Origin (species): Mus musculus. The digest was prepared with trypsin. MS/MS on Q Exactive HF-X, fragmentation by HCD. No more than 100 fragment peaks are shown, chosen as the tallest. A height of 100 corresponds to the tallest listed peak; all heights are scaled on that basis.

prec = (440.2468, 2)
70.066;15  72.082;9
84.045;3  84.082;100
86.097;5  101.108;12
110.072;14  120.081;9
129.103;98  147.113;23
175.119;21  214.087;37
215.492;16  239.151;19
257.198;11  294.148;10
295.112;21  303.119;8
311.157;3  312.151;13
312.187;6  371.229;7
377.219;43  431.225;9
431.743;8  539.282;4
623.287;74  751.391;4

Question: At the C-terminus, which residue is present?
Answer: R, that is, arginine.

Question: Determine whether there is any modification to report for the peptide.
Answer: No reportable modification.

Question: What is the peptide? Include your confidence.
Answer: KKPGMYR 0.90

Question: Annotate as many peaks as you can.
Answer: imm. K-NH3 (84.082), y5 (623.287), y1 (175.119), imm. P (70.066), y5++ (312.151), a1 (101.108), b2 (257.198), y6 (751.391)

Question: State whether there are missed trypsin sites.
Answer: 1 found, after K1.